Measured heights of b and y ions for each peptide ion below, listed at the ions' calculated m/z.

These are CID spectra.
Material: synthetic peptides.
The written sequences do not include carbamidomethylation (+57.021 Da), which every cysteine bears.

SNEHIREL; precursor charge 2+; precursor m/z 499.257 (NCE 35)
* 202.082 21 (b2)
* 261.145 3 (y2)
* 331.125 11 (b3)
* 334.198 48 (y5²⁺)
* 369.188 20 (b6²⁺)
* 398.719 29 (y6²⁺)
* 417.246 100 (y3)
* 433.709 66 (b7²⁺)
* 455.741 26 (y7²⁺)
* 468.184 45 (b4)
* 530.330 74 (y4)
* 581.268 40 (b5)
* 667.389 81 (y5)
* 737.369 15 (b6)
* 796.431 32 (y6)
* 866.411 3 (b7)

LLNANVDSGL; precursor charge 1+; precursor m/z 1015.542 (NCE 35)
* 341.218 1 (b3)
* 391.182 4 (y4)
* 412.255 10 (b4)
* 490.251 3 (y5)
* 526.298 27 (b5)
* 604.294 28 (y6)
* 625.367 100 (b6)
* 675.331 22 (y7)
* 740.394 59 (b7)
* 789.374 39 (y8)
* 827.426 66 (b8)
* 884.447 64 (b9)
* 902.458 8 (y9)

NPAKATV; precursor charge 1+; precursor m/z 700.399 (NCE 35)
* 212.103 8 (b2)
* 283.140 23 (b3)
* 411.235 49 (b4)
* 418.266 36 (y4)
* 482.272 100 (b5)
* 489.303 15 (y5)
* 583.320 99 (b6)
* 586.356 20 (y6)

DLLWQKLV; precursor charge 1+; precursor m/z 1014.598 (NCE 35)
* 342.202 5 (b3)
* 359.265 4 (y3)
* 487.324 4 (y4)
* 528.282 11 (b4)
* 656.340 14 (b5)
* 673.403 8 (y5)
* 784.435 9 (b6)
* 786.487 4 (y6)
* 897.519 100 (b7)
* 899.571 13 (y7)

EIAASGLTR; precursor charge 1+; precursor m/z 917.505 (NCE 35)
* 276.167 2 (y2)
* 314.171 3 (b3)
* 385.208 2 (b4)
* 389.251 2 (y3)
* 446.272 8 (y4)
* 472.240 3 (b5)
* 529.262 10 (b6)
* 533.304 7 (y5)
* 604.341 8 (y6)
* 642.346 6 (b7)
* 675.378 9 (y7)
* 743.393 4 (b8)
* 788.462 100 (y8)

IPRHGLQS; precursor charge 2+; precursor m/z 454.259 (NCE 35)
* 211.144 1 (b2)
* 234.108 5 (y2)
* 337.708 4 (b6²⁺)
* 349.191 5 (y6²⁺)
* 367.245 4 (b3)
* 397.717 48 (y7²⁺)
* 401.738 100 (b7²⁺)
* 404.214 2 (y4)
* 504.304 5 (b4)
* 541.273 6 (y5)
* 561.326 3 (b5)
* 674.410 21 (b6)
* 697.374 5 (y6)
* 794.427 6 (y7)

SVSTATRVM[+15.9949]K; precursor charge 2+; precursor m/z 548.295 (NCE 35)
* 187.108 12 (b2)
* 274.140 8 (b3)
* 294.148 12 (y2)
* 393.217 16 (y3)
* 401.725 8 (b8²⁺)
* 411.729 24 (y7²⁺)
* 446.225 16 (b5)
* 455.245 100 (y8²⁺)
* 475.242 20 (b9²⁺)
* 504.779 28 (y9²⁺)
* 650.365 48 (y5)
* 703.373 20 (b7)
* 721.403 32 (y6)
* 802.442 20 (b8)
* 822.450 20 (y7)
* 909.482 36 (y8)
* 949.477 16 (b9)

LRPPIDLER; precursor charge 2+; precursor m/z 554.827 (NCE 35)
* 175.119 7 (y1)
* 270.192 26 (b2)
* 371.708 14 (y6²⁺)
* 417.246 65 (y3)
* 420.235 22 (y7²⁺)
* 498.285 2 (y8²⁺)
* 532.273 5 (y4)
* 577.382 2 (b5)
* 692.409 73 (b6)
* 742.409 2 (y6)
* 805.493 4 (b7)
* 839.462 100 (y7)
* 934.536 20 (b8)

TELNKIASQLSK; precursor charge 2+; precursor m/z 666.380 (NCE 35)
* 231.098 20 (b2)
* 234.145 10 (y2)
* 344.182 6 (b3)
* 347.229 9 (y3)
* 429.240 1 (b8²⁺)
* 437.771 7 (y8²⁺)
* 458.225 14 (b4)
* 475.287 6 (y4)
* 493.269 2 (b9²⁺)
* 494.793 14 (y9²⁺)
* 549.811 3 (b10²⁺)
* 551.335 90 (y10²⁺)
* 562.320 38 (y5)
* 586.320 12 (b5)
* 593.327 3 (b11²⁺)
* 615.856 11 (y11²⁺)
* 633.357 93 (y6)
* 699.404 34 (b6)
* 746.441 100 (y7)
* 770.441 19 (b7)
* 857.473 6 (b8)
* 874.536 35 (y8)
* 985.531 9 (b9)
* 988.579 35 (y9)
* 1098.615 15 (b10)
* 1101.663 18 (y10)
* 1185.647 9 (b11)